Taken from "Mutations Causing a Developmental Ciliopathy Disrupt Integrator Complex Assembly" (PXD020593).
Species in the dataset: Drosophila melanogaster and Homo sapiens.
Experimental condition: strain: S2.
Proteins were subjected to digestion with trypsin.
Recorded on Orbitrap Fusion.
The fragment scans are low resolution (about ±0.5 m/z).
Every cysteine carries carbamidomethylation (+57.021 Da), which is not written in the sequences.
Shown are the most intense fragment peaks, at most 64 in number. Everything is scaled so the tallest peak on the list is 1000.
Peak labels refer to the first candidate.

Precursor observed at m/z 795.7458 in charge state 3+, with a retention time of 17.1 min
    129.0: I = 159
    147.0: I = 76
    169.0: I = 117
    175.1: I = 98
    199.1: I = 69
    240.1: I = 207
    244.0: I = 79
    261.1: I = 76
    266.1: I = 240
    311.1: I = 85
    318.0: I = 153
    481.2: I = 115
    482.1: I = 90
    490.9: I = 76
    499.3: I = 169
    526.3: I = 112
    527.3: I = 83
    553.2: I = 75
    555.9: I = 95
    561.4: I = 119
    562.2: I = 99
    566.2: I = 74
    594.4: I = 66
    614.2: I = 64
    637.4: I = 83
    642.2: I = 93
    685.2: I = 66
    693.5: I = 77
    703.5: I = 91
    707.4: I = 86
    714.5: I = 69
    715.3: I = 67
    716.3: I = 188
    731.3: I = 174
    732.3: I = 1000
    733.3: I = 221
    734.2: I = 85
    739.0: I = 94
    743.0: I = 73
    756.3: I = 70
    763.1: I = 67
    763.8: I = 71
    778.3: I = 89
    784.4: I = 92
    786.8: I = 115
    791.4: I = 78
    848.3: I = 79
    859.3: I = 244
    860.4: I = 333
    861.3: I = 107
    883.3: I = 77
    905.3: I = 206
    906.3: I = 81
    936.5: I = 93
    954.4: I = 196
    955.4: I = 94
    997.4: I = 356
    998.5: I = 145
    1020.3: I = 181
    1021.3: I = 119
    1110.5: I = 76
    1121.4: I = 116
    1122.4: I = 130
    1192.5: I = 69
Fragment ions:
147.0	y1 +K
261.1	y2 +N
791.4	y7
848.3	y8 +G
905.3	y9 +G
1020.3	y10 +N[Deamidated]
1121.4	y11 +T
561.4	y11++
1192.5	y12 +A
716.3	y15++ +PAA
685.2	b6
784.4	b7 +V
883.3	b8 +V
954.4	b9 +A
526.3	b10++ +P
1122.4	b11 +A
129.0	y1-H2O
244.0	y2-NH3
707.4	y15-H2O++
743.0	y16-H2O++
936.5	b9-H2O
997.4	b21-H2O++
756.3	a7
732.3	b15-H2O++ or b15-NH3++
906.3	y9 isotope
955.4	b9 isotope
1021.3	y10 isotope
Proposed peptides:
1. QAIKDEVVAPAAATN[Deamidated]GGTNTTINK	0.95
Modifications: deamidation on N15 | Error: -1.2 ppm | Share of listed intensity explained: 49% | Cleavages seen: 14 of 23 | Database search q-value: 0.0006 | Species: Drosophila melanogaster | Precursor neutral mass: 2384.216 Da | Residues whose order the peaks leave open: Q1-E6, T18-I22